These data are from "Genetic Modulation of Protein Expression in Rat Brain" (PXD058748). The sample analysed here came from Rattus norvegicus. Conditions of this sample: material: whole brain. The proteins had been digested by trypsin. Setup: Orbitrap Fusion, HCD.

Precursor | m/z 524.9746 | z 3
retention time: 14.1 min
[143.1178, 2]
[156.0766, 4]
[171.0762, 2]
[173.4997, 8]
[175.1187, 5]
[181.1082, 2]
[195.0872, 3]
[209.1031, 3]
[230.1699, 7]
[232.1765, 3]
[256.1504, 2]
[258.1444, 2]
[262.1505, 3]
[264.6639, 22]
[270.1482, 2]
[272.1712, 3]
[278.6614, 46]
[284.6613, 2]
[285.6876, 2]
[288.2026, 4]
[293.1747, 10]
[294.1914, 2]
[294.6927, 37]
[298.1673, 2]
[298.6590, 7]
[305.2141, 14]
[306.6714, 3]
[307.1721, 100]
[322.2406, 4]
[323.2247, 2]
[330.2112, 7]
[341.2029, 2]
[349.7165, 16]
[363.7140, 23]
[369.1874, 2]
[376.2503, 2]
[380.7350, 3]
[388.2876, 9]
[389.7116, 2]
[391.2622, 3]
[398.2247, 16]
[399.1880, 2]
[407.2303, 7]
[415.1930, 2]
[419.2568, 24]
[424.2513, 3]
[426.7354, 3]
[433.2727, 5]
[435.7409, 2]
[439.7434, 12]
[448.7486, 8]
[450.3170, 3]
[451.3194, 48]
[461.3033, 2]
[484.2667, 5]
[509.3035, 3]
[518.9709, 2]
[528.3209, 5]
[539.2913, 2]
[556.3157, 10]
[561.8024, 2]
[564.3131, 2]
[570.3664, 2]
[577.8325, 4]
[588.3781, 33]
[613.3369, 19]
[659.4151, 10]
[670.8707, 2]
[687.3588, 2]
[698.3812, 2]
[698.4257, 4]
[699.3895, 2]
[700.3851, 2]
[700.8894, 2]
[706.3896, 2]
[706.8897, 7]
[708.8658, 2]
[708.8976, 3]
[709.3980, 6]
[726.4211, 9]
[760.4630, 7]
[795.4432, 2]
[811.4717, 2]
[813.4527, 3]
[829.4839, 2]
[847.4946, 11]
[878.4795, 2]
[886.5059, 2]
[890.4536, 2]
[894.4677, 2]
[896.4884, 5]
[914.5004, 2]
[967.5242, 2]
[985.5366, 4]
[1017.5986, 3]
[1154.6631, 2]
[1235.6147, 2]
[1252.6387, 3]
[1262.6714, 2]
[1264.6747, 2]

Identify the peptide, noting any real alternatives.
[TMTpro]-NHGISTAHK[TMTpro], probability 0.99

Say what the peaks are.
int AH-CO = 181.11; int HG = 195.09; int AH = 209.10; int GIS = 258.14; b2-NH3++ = 270.15; b2++ = 278.66; y2++ = 294.69; b3-H2O++ = 298.17; b3-NH3++ = 298.66; tag ion = 305.21; b3++ = 307.17; y3++ = 330.21; b4++ = 363.71; y4++ = 380.74; a1 = 391.26; b5-H2O++ = 398.22; b5++ = 407.23; b1 = 419.26; y5++ = 424.25; b6-H2O++ = 448.75; y1 = 451.32; b7-H2O++ = 484.27; y7++ = 509.30; precursor-H2O+++ = 518.97; a2 = 528.32; b2-NH3 = 539.29; b2 = 556.32; b8++ = 561.80; y2-H2O = 570.37; y8++ = 577.83; y2 = 588.38; b3 = 613.34; y3 = 659.42; a4 = 698.43; b4-NH3 = 709.40; b4 = 726.42; y4 = 760.46; b5-H2O = 795.44; b5 = 813.45; y5-H2O = 829.48; y5 = 847.49; a6 = 886.51; b6-H2O = 896.49; b6 = 914.50; b7-H2O = 967.52; b7 = 985.54; y7 = 1017.60; y8 = 1154.66

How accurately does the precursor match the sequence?
The theoretical value, m/z 524.9749, yields a relative error of -0.6 ppm.

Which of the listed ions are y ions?
y1, y2, y3, y4, y5, y7 and y8.

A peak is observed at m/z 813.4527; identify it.
m/z 813.4527 is b5: the first 5 residues (NHGIS), charge 1+.

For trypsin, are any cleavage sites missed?
No missed cleavages.